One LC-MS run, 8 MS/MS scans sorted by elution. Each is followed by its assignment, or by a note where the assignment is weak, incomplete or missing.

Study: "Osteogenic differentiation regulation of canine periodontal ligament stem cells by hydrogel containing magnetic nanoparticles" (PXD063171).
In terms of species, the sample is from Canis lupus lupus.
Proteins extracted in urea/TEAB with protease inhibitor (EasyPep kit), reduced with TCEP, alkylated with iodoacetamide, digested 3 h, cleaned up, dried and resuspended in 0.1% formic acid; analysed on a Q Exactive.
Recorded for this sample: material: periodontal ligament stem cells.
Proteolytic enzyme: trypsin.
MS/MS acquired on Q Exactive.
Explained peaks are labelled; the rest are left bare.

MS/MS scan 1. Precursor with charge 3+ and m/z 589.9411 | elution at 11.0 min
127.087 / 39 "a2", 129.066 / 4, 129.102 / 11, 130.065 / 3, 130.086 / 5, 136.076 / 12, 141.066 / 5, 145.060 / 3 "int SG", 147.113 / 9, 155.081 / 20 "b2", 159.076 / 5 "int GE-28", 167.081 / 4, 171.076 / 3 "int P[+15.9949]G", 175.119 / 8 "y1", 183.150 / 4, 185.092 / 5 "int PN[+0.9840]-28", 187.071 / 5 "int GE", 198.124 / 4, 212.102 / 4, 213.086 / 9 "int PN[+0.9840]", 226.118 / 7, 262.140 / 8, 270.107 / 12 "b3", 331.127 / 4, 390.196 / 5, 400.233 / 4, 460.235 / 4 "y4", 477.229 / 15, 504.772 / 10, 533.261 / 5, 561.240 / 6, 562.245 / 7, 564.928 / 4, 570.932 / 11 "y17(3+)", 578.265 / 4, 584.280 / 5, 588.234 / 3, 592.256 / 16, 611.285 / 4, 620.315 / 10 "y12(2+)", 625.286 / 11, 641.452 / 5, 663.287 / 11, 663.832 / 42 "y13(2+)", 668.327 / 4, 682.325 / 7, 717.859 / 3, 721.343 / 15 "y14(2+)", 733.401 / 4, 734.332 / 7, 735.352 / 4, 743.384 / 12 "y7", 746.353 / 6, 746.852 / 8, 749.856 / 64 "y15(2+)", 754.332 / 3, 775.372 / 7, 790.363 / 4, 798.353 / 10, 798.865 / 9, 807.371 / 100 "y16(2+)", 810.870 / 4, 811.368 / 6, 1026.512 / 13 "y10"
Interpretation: GPN[+0.9840]GDSGRPGEP[+15.9949]GLMGPR
Probability: 0.85
Other possibilities: something unlisted, probability 0.15
PTMs: deamidation on N3 and oxidation on P12
Intensity explained: 57%
Protein: Collagen alpha-2(I) chain (COL1A2, O46392)
Order taken from the database: G7-R8, P9-E11, P12-L14, M15-P17

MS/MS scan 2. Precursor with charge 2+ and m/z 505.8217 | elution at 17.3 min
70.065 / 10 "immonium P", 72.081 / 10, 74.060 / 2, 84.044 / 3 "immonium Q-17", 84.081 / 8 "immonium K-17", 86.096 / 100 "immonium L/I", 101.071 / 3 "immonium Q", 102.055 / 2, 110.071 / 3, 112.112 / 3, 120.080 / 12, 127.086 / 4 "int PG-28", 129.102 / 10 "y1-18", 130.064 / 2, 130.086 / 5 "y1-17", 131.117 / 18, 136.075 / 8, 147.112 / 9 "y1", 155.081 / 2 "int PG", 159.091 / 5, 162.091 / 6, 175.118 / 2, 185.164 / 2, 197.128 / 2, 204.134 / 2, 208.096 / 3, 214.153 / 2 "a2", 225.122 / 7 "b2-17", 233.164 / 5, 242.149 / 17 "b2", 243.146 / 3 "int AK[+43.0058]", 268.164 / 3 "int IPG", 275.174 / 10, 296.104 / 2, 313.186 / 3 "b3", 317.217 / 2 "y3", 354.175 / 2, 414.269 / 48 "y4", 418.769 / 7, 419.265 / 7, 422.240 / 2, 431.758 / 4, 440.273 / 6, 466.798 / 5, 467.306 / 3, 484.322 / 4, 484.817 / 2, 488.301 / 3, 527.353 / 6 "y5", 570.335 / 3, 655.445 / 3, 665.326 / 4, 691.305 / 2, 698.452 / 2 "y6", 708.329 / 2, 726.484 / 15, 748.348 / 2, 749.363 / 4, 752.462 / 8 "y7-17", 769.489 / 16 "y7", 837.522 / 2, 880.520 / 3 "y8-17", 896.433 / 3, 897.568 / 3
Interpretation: IQAK[+43.0058]IPGLK
Probability: 0.90
PTMs: carbamylation on K4
Intensity explained: 60%
Protein: Reticulon (RTN4, A0A8C0PRS7)
Order taken from the database: I1-Q2, G7-L8

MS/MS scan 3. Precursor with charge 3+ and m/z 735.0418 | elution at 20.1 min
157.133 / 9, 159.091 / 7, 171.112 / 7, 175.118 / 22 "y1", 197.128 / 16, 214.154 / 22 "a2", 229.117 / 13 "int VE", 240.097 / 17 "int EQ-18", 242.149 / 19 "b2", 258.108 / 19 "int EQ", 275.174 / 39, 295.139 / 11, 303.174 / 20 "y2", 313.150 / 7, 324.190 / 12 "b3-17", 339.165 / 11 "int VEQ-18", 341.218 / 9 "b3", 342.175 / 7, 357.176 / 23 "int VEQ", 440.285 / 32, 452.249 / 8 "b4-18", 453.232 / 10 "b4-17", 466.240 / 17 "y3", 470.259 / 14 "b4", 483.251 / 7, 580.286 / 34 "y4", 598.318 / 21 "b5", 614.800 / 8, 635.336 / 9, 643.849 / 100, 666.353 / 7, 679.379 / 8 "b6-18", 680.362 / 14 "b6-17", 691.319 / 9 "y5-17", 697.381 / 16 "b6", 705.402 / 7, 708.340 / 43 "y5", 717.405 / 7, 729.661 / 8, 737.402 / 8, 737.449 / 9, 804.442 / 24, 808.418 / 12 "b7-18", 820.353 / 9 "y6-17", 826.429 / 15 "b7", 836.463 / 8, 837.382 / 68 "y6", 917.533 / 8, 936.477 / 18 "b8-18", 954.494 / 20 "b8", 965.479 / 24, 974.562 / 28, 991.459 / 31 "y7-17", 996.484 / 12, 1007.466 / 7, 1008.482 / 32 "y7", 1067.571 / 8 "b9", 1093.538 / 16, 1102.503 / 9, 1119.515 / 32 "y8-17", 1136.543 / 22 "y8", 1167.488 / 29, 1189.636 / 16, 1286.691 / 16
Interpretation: QLVEQVEQIQK[+43.0058]EQNYQR
Probability: 0.90
PTMs: carbamylation on K11
Intensity explained: 56%
Protein: Transmembrane p24 trafficking protein 9 (TMED9, A0A8C0M7W2)
Order taken from the database: Q1-L2

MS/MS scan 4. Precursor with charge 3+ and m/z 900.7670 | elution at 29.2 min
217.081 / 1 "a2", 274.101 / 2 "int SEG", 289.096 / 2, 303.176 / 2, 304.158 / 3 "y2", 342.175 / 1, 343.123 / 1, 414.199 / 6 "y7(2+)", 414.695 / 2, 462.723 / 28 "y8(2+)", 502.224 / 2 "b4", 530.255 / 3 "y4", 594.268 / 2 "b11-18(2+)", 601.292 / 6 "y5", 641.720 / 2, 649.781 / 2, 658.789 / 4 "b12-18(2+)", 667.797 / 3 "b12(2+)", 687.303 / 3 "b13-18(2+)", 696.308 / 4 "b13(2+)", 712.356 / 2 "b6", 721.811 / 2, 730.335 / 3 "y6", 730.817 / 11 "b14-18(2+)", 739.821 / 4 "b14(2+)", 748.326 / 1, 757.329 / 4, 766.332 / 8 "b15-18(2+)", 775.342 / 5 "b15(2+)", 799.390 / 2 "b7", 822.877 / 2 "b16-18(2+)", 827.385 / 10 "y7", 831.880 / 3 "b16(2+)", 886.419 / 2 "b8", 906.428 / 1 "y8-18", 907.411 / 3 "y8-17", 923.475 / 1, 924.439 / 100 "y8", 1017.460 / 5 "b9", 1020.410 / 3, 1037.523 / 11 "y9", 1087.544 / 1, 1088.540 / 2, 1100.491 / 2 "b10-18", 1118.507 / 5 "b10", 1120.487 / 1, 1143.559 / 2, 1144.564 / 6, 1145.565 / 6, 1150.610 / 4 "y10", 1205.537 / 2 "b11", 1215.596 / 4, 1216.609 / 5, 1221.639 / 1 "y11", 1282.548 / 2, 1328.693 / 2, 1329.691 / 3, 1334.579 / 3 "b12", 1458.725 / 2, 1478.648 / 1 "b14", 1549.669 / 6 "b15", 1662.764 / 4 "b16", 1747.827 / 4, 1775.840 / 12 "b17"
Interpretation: EDTRPLSSMTSEGSALLPPEAPEER picked at isotope +1
Probability: 0.99
PTMs: none
Intensity explained: 81%
Order taken from the database: E1-R4, P5-L6, P22-E23, E24-R25

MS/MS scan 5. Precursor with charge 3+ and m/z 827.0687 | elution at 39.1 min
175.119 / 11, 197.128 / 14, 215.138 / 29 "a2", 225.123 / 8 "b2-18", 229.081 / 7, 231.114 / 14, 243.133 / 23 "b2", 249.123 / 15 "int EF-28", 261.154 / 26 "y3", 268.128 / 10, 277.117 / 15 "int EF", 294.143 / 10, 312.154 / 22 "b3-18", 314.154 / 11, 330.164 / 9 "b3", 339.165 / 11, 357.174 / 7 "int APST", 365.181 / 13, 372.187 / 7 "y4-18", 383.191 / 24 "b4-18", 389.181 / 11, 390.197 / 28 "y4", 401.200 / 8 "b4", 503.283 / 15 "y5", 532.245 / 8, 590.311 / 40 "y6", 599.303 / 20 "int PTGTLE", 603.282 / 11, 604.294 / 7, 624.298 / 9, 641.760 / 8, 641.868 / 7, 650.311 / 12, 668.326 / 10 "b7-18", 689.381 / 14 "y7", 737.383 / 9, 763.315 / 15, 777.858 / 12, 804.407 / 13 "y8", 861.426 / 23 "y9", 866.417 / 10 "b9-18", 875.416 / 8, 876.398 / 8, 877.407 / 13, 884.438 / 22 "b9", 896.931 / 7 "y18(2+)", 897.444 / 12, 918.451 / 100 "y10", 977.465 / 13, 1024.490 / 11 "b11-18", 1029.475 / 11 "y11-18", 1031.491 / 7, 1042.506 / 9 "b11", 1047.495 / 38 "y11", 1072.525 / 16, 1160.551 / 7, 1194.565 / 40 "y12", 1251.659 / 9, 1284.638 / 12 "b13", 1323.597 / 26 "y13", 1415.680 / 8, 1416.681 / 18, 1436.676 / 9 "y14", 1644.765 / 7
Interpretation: ELSAPSTPTGTLEFEGGDVSLEGGK picked at isotope +1
Probability: 0.99
PTMs: none
Intensity explained: 66%
Protein: AHNAK nucleoprotein (AHNAK, A0A8C0MJ24)
Order taken from the database: E1-L2, P5-T7, P8-T9, G10-T11, G23-K25

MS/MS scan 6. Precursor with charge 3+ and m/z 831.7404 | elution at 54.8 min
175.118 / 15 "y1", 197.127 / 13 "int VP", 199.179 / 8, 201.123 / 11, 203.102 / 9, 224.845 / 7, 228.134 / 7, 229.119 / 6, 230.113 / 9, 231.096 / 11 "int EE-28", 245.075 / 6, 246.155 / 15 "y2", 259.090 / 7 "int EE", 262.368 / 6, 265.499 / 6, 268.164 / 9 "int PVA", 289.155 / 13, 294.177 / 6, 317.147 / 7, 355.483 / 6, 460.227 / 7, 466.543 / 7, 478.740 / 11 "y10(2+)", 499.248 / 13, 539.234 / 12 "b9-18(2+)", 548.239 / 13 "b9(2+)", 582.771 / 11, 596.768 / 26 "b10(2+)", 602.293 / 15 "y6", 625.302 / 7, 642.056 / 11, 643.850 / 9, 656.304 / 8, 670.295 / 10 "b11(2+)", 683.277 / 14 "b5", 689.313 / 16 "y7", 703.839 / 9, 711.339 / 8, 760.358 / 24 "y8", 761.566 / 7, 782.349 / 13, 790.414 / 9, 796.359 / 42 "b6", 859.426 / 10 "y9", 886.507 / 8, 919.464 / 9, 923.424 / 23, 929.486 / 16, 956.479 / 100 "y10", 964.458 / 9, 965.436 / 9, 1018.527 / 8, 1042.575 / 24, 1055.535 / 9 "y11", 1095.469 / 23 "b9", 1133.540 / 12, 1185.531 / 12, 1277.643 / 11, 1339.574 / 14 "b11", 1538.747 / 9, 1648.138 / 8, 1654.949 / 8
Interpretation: [+26.0157]-FNEEHIPDSPFVVPVASPSGDAR
Probability: 0.80
Other possibilities: something unlisted, probability 0.20

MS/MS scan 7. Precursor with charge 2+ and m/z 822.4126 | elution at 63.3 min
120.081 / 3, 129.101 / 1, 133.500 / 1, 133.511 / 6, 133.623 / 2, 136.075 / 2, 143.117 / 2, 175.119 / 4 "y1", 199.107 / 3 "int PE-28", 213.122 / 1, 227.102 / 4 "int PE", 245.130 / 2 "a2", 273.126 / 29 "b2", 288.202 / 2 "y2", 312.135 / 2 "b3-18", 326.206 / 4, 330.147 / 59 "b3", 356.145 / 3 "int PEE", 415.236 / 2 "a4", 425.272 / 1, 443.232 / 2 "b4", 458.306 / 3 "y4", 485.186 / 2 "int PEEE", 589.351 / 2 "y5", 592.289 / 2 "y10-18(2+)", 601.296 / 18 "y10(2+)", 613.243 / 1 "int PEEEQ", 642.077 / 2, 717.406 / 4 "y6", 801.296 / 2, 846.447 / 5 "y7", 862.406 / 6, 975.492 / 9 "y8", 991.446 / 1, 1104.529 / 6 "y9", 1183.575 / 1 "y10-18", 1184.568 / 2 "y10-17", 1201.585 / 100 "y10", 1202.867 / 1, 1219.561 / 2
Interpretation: [+27.9949]-IMGIPEEEQMGLLR
Probability: 0.85
Other possibilities: something unlisted, probability 0.15
PTMs: formylation on the N-terminus
Intensity explained: 88%
Protein: Myosin-9 (MYH9, Q258K2)
Order taken from the database: I1-M2, G11-L12

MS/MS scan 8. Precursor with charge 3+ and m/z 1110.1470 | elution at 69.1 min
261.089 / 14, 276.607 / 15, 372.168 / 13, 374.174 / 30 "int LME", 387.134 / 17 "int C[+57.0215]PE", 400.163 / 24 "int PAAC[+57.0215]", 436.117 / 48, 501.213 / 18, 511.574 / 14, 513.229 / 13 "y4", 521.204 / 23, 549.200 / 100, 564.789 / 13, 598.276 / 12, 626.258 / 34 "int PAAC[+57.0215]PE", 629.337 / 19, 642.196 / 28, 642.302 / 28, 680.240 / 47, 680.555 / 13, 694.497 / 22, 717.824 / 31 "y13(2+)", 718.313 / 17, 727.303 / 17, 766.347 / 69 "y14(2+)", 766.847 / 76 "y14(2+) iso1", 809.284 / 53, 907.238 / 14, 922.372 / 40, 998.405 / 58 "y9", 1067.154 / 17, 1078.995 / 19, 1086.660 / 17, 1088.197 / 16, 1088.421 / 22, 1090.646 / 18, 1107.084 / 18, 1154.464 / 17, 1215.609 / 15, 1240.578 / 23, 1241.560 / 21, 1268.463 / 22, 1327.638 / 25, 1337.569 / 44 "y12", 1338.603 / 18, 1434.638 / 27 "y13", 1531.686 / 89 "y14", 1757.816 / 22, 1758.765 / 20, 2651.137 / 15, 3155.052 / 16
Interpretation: C[+57.0215]EYLMELMTPAAC[+57.0215]PEPPPELPTDGDHDEL picked at isotope +1
Probability: 0.90
PTMs: carbamidomethylation on C1 and carbamidomethylation on C13
Intensity explained: 36%
Protein: Glucosidase 2 subunit beta (PRKCSH, A0A8C0NY04)
Order taken from the database: C1-E15, P18-L20, P21-D25, H26-L29